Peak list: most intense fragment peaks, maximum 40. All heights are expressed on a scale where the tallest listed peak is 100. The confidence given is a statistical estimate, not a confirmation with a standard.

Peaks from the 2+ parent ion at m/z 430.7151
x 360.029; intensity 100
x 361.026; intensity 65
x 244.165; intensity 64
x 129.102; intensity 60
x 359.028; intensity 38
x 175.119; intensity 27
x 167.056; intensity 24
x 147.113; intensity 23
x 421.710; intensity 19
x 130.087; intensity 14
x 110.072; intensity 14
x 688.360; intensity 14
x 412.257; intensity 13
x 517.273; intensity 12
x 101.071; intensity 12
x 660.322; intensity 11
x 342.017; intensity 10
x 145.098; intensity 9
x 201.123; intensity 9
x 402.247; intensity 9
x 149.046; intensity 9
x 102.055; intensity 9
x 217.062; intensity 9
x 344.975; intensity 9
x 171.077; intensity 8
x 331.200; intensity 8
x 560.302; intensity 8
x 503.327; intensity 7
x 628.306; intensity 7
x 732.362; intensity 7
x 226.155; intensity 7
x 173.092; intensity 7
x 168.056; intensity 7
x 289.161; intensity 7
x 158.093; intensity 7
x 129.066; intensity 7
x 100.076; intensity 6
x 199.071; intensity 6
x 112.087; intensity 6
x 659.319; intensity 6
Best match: QSQDLNR
Confidence in the match: very high
Also possible: none in contention
Mods: none
Calculated monoisotopic mass: 859.4148 Da
Explained intensity: 17%
From protein: Mitochondrial fission regulator 1-like (MTFR1L, Q9H019)
Position in protein: 254-260
Organism: Homo sapiens
Neutral mass: 859.416 Da
Ion assignments:
- 175.119: y1
- 421.710: precursor-H2O 2+
- 517.273: y4
- 101.071: a1
- 402.247: y3
- 628.306: y5-NH3
- 732.362: y6
- 289.161: y2
- 158.093: y1-NH3
- 199.071: b2-NH3
- 112.087: R-NH3 immonium

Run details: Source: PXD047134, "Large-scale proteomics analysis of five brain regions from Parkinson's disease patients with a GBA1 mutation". Sample: Homo sapiens. Sample details: material: brain tissue; clinical group: idiopathic Parkinson's disease. The proteins underwent trypsin digestion. The measurements used Q Exactive HF as the mass spectrometer and HCD for fragmentation.